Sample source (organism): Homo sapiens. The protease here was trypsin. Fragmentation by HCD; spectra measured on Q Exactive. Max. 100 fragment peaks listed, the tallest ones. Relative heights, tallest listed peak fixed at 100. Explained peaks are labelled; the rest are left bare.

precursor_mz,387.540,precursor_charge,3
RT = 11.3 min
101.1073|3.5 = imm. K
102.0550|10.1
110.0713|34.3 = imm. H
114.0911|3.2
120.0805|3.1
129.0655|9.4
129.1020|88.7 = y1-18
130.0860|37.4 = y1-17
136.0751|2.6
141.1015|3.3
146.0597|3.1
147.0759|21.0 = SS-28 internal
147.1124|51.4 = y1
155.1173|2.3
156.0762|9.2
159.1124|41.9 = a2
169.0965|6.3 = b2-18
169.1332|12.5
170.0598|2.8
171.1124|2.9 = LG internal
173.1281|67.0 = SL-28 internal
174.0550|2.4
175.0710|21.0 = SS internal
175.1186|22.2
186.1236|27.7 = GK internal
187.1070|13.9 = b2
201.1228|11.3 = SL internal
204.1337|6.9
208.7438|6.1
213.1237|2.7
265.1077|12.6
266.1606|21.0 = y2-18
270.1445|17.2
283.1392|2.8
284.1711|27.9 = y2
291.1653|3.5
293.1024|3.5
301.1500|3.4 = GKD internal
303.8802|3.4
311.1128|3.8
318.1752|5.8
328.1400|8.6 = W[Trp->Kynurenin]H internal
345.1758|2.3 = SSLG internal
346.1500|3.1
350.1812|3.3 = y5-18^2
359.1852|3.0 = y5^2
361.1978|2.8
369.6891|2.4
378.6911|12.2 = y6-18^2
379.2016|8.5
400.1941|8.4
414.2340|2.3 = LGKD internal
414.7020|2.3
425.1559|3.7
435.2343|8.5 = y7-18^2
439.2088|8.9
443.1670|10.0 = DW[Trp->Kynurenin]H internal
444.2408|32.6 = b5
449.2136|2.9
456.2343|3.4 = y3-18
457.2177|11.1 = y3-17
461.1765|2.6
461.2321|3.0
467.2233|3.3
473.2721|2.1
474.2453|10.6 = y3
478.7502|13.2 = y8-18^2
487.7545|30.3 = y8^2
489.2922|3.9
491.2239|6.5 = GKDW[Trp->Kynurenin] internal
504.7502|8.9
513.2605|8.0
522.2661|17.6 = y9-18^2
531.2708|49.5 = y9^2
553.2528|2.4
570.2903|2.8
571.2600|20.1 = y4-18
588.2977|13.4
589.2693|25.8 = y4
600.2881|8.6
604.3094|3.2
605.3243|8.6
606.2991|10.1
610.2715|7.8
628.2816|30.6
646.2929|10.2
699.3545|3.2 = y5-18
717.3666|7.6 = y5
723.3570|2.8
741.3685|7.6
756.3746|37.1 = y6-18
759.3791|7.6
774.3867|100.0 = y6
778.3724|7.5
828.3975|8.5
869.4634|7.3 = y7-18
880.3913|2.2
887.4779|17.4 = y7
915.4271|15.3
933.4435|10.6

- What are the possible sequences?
  VSSLGKDW[Trp->Kynurenin]HK 0.90

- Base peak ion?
  At m/z 774.3867: y6, corresponding to the last 6 residues (GKDWHK), charge 1+.

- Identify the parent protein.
  Cysteine-rich protein 2 (CRIP2, P52943), residues 18 to 27.